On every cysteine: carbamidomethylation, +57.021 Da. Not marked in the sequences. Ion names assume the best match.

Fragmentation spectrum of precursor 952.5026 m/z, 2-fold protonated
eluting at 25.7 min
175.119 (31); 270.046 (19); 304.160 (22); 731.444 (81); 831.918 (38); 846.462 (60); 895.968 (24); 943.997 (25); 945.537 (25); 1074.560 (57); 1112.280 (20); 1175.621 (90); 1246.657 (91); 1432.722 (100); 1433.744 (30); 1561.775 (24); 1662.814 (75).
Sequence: no peptide assigned
Neutral mass: 1902.991 Da

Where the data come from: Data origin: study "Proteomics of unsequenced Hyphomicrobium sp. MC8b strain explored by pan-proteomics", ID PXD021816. Organism(s): Hyphomicrobium sp. MC8b. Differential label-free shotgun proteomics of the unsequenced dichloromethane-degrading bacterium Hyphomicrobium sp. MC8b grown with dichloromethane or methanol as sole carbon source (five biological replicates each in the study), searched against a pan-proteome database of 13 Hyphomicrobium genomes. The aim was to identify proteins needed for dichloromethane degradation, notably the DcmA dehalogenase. Experimental condition: strain: MC8b; material: cells; medium: mineral minimal medium; time: exponential phase; genome: PRJEB40967. Cleaved with trypsin. Instrument | Q Exactive HF.